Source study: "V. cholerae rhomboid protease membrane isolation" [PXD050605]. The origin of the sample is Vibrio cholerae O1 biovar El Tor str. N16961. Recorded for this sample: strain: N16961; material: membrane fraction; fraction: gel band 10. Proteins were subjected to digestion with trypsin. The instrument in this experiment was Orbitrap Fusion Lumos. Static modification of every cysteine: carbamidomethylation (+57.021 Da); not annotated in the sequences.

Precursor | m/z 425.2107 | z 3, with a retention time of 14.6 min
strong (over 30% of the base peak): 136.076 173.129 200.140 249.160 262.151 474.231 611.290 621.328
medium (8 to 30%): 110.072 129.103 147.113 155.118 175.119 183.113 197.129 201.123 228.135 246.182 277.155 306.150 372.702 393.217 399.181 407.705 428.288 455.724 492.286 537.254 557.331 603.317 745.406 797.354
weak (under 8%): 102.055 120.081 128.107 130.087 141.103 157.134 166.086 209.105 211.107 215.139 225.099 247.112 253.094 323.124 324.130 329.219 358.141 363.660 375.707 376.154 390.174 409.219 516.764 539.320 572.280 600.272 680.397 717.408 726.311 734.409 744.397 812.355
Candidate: SIYLADHPDSR, probability 99%
Modifications: none
Precursor mass error: +0.3 ppm
Share of listed intensity explained: 54%
Backbone bonds with an ion: 8 of 10
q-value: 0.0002
Protein: HDOD domain-containing protein (VC_A0034, Q9KND1)
Protein positions: 251-261
Order not fixed by the main ion series: S1-I2, P8-D9
Explained peaks: 110.072 -> imm H; 136.076 -> imm Y; 173.129 -> a2; 175.119 -> y1; 183.113 -> b2-H2O; 201.123 -> b2; 225.099 -> int. DH-CO; 249.160 -> int. IY-CO; 253.094 -> int. DH; 262.151 -> y2; 277.155 -> int. IY; 306.150 -> y5 2+; 324.130 -> int. ADH; 363.660 -> y6 2+; 390.174 -> y7-H2O 2+; 399.181 -> y7 2+; 455.724 -> y8 2+; 474.231 -> y4; 537.254 -> y9 2+; 611.290 -> y5; 726.311 -> y6; 797.354 -> y7
Another precursor seems to contribute: NLEVM[Oxidation]VK [z=2] - 147.113 -> y1; 228.135 -> b2; 246.182 -> y2; 393.217 -> y3; 492.286 -> y4; 621.328 -> y5; 734.409 -> y6